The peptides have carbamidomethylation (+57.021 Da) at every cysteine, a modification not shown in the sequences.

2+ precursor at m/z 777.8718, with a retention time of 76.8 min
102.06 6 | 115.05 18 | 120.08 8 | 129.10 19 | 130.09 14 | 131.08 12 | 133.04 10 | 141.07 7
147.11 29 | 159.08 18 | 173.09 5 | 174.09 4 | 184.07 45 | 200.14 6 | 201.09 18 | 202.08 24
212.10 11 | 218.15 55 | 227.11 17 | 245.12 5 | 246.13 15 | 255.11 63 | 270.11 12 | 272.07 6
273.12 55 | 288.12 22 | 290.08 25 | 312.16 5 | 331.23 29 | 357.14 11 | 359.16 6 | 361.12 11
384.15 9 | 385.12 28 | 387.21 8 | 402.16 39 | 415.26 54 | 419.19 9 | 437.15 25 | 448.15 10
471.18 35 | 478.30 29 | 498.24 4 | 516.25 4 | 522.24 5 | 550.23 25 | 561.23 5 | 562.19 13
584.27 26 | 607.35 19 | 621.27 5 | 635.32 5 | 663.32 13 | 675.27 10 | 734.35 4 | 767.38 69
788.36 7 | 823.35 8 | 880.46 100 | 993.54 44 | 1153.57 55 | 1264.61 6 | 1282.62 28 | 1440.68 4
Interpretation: (carb)-ASAECILCEFIAK (90%)
Monoisotopic mass: 1553.7218 Da; Mass error: +4.7 ppm; Backbone bonds with an ion: 12 of 12; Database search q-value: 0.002; Source protein: Prosaposin-like (LOC116298099, A0A6P8I3B0); Precursor neutral mass: 1553.729 Da
Labelled peaks: 147.11: y1 | 218.15: y2 | 331.23: y3 | 478.30: y4 | 607.35: y5 | 767.38: y6 | 880.46: y7 | 993.54: y8 | 1153.57: y9 | 1282.62: y10 | 1440.68: y12 | 115.05: b1 | 202.08: b2 | 273.12: b3 | 402.16: b4 | 562.19: b5 | 675.27: b6 | 788.36: b7 | 129.10: y1-18 | 130.09: y1-17 | 200.14: y2-18 | 1264.61: y10-18 | 184.07: b2-18 | 255.11: b3-18 | 384.15: b4-18 | 174.09: a2 | 245.12: a3 | 131.08: internal-SA-28 | 141.07: internal-SA-18 | 159.08: internal-SA | 173.09: internal-AE-28 | 201.09: internal-AE | 270.11: internal-SAE-18 | 272.07: internal-EC-18 | 288.12: internal-SAE | 290.08: internal-EC | 361.12: internal-AEC | 387.21: internal-CIL | 437.15: internal-CEF | 448.15: internal-SAEC | 516.25: internal-ECIL | 550.23: internal-LCEF | 102.06: imm(E) | 120.08: imm(F) | 133.04: imm(C(cam))

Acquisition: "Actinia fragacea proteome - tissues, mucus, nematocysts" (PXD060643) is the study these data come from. Organism(s): Actinia fragacea. Sample conditions: extract: SDT buffer protein extract, trypsin digest. The peptides come from proteins digested with trypsin. Run on Q Exactive HF, fragmented with HCD.